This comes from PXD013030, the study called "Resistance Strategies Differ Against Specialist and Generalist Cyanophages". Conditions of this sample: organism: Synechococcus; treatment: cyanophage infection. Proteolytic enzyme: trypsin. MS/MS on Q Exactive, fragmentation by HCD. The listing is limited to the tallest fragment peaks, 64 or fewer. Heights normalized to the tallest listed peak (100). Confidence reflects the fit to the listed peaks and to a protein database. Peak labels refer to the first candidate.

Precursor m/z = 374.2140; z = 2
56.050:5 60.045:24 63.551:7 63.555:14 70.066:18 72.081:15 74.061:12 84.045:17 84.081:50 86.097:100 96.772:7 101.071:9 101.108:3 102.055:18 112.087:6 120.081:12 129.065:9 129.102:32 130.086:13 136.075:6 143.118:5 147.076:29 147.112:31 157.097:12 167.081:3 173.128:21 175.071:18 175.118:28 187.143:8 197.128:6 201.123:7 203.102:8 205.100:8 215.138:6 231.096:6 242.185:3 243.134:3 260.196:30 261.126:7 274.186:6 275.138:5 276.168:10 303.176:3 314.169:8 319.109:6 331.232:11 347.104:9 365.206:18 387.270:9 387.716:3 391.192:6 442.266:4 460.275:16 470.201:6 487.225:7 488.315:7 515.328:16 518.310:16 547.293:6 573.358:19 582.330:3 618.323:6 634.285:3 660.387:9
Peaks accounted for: 147.112: y1, 260.196: y2, 331.232: y3, 460.275: y4, 573.358: y5, 660.387: y6, 175.071: b2, 129.102: y1-H2O, 130.086: y1-NH3, 242.185: y2-H2O, 442.266: y4-H2O, 60.045: a1, 147.076: a2, 365.206: prec-H2O^2, 314.169: LEA internal, 84.045: immonium E-H2O, 84.081: immonium K-NH3, 86.097: immonium L/I, 101.108: immonium K, 102.055: immonium E
Call: SSLEALK
Probability correct: 0.99
Molecular formula: C32H58N8O12
Mass error: -5.3 ppm
Matched intensity: 55%
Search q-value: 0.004
Neutral mass: 746.413 Da
Peptide ends: one end was not made by the enzyme